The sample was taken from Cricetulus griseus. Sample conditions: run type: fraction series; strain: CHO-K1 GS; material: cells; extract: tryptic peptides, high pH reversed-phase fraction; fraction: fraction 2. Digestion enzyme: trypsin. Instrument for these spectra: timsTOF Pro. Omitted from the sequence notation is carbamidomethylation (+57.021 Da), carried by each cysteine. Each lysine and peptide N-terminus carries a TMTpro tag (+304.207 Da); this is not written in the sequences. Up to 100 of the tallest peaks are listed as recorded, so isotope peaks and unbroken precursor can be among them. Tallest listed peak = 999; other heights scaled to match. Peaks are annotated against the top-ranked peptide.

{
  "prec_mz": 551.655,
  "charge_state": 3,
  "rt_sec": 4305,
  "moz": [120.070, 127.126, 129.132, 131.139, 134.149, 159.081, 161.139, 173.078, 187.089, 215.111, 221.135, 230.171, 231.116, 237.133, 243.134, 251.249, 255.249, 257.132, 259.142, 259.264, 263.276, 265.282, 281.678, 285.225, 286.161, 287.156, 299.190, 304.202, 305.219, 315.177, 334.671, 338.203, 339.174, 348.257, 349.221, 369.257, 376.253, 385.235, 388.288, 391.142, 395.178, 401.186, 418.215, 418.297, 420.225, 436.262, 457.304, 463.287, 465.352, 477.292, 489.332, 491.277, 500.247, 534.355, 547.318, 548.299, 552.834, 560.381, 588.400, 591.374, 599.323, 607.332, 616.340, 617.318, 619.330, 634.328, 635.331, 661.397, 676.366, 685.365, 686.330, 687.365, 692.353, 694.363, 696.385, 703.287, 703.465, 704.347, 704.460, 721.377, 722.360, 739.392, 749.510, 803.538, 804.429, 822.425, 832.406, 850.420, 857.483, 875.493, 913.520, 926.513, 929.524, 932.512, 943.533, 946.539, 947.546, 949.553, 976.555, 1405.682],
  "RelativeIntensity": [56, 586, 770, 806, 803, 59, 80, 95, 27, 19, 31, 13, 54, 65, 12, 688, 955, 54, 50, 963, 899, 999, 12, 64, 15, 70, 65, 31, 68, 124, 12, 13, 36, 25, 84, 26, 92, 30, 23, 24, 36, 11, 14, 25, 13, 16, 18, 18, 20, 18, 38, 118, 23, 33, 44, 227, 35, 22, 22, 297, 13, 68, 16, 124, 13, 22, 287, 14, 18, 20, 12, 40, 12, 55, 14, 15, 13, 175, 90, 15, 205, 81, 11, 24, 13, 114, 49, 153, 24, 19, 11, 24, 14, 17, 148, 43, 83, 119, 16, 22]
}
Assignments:
m/z 127.13: tag reporter
m/z 129.13: tag reporter
m/z 131.14: tag reporter
m/z 134.15: tag reporter
m/z 348.26: a1
m/z 376.25: b1
m/z 463.29: a2
m/z 491.28: b2
m/z 534.36: y2
m/z 548.30: b3
m/z 591.37: y3
m/z 607.33: a4
m/z 617.32: b4-H2O
m/z 635.33: b4
m/z 694.36: a5
m/z 704.35: b5-H2O
m/z 704.46: y4
m/z 722.36: b5
m/z 822.43: a6
m/z 832.41: b6-H2O
m/z 850.42: b6
Possible sequences:
1. ADGSSQVIGT(-h2o)K, 90%
Monoisotopic mass: 1651.9390 Da
Backbone bonds with an ion: 9 of 10
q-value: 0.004
Neutral mass: 1651.943 Da